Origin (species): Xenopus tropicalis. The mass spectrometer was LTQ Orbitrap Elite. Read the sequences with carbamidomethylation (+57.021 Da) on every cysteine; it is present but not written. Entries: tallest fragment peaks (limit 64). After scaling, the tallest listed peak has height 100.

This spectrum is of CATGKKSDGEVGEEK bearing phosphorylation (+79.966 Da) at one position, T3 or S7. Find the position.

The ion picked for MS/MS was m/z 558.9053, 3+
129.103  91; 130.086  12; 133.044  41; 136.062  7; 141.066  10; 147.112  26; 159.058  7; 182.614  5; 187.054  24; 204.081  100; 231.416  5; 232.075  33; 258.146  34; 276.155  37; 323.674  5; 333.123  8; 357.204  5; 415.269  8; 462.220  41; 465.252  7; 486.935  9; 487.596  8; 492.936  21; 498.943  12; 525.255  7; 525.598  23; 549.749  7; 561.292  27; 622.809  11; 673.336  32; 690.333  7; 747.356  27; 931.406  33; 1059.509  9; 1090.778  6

site: S7 | peptide: CATGKKS[+79.9663]DGEVGEEK. Fits S7, not T3: b_6²⁺ at 323.674 and b_3 at 333.123.

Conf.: confident
Annotated peaks: 129.103 y_1-H2O; 130.086 y_1-NH3; 133.044 a_1; 147.112 y_1; 204.081 a_2; 232.075 b_2; 258.146 y_2-H2O; 276.155 y_2; 323.674 b_6²⁺; 333.123 b_3; 415.269 internal-TGKK; 462.220 y_4; 561.292 y_5; 622.809 y_12-H3PO4²⁺; 673.336 y_13-H3PO4²⁺; 690.333 y_6; 747.356 y_7; 931.406 y_9-H3PO4; 1059.509 y_10-H3PO4